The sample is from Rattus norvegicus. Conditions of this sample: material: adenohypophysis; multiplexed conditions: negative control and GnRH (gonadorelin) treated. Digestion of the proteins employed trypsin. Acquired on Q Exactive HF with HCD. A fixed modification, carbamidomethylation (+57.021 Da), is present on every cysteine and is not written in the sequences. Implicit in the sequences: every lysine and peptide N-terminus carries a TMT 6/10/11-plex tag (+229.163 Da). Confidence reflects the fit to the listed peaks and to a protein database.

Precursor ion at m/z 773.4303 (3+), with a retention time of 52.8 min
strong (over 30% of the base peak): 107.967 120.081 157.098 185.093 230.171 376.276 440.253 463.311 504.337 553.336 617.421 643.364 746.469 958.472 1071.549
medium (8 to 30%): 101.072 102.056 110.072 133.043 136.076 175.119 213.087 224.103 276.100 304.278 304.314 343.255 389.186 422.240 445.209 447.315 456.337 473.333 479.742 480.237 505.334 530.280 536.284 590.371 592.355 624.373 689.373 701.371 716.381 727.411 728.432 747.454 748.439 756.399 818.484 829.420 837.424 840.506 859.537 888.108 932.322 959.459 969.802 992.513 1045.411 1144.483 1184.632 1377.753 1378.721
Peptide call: NEEVQELLM[Oxidation]QLEIQK (very strong, 99%)
Bonds covered: 10 of 14
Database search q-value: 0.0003
Source protein: A-kinase anchoring protein 9 (Akap9, A0A0G2K548)
Protein positions: 2188-2202
Species: Rattus norvegicus
Observed mass: 2317.269 Da
Order not shown by the fragments: N1-V4, M9-Q10
Identified fragments: imm. Q at 101.07, imm. E at 102.06, cleaved tag at 230.17, y1 at 376.28, internal LM[Oxidation]Q at 389.19, y2 at 504.34, y3 at 617.42, y8^2+ at 624.37, b4 at 701.37, y4 at 746.47, b5 at 829.42, y5 at 859.54, b6 at 958.47, b7 at 1071.55, b8 at 1184.63